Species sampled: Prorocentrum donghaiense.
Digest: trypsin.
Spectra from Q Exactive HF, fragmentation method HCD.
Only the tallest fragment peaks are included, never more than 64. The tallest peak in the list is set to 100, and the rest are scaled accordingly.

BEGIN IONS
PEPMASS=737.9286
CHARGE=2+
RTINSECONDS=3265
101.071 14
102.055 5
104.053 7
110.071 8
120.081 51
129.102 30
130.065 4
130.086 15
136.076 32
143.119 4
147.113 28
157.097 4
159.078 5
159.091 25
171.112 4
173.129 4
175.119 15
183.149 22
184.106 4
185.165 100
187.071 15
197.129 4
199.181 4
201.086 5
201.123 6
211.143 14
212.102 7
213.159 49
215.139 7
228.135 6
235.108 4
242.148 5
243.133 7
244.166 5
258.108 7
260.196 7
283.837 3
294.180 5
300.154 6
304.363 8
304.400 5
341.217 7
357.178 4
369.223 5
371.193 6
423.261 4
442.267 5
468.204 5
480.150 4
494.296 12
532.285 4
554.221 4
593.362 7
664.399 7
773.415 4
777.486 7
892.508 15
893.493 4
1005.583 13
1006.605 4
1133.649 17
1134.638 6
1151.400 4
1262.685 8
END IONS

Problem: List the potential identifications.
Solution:
1) VLEGALDLAVAYLK (99%)

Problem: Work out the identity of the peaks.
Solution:
- 147.113: y1 +K
- 260.196: y2 +L
- 423.261: y3 +Y
- 494.296: y4 +A
- 593.362: y5 +V
- 664.399: y6 +A
- 777.486: y7 +L
- 892.508: y8 +D
- 1005.583: y9 +L
- 1133.649: y11 +GA
- 1262.685: y12 +E
- 213.159: b2 +VL
- 129.102: y1-H2O
- 130.086: y1-NH3
- 185.165: a2
- 143.119: internal-AV-CO
- 171.112: internal-AV
- 187.071: internal-EG
- 215.139: internal-LE-CO
- 235.108: internal-AY
- 242.148: internal-GAL
- 243.133: internal-LE
- 258.108: internal-EGA
- 300.154: internal-LEG
- 357.178: internal-GALD
- 371.193: internal-LEGA
- 102.055: Imm-E
- 136.076: Imm-Y

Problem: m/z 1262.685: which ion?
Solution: m/z 1262.685 = y12; the last 12 residues (EGALDLAVAYLK), charge 1+.